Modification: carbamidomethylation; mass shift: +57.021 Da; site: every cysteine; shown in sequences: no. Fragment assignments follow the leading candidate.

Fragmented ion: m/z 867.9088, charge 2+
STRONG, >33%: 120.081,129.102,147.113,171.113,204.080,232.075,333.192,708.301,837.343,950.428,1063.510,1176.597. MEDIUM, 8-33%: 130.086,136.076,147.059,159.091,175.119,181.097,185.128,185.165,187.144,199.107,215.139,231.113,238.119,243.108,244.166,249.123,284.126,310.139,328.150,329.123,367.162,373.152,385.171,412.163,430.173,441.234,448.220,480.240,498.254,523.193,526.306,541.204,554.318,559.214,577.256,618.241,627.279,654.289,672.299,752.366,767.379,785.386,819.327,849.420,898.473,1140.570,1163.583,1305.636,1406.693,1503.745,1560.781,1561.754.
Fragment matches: [(147.113, "y1"), (333.192, "y2"), (448.220, "y3"), (577.256, "y4"), (708.301, "y5"), (837.343, "y6"), (950.428, "y7"), (1063.510, "y8"), (1176.597, "y9"), (1305.636, "y10"), (1406.693, "y11"), (1503.745, "y12"), (752.366, "y12++"), (1560.781, "y13"), (232.075, "b2"), (329.123, "b3"), (430.173, "b4"), (559.214, "b5"), (672.299, "b6"), (785.386, "b7"), (898.473, "b8"), (129.102, "y1-H2O"), (130.086, "y1-NH3"), (819.327, "y6-H2O"), (412.163, "b4-H2O"), (541.204, "b5-H2O"), (654.289, "b6-H2O"), (767.379, "b7-H2O"), (147.059, "a1"), (204.080, "a2"), (171.113, "internal PT-CO"), (181.097, "internal PT-H2O"), (199.107, "internal PT"), (310.139, "internal PTE-H2O"), (328.150, "internal PTE"), (385.171, "internal GPTE"), (441.234, "internal PTEL"), (554.318, "internal PTELL"), (159.091, "immonium W")]
Rank 1: [+43.0058]-MGPTELLIEMEDWK
How sure: 60%
Neutral mass: 1733.803 Da

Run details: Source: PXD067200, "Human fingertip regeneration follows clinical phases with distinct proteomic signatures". This one is from Homo sapiens. Sample details: material: wound fluid; clinical group: fingertip amputation wound; treatment: silicone finger cap. Protein cleavage by trypsin. Tandem mass spectra were obtained on Q Exactive HF.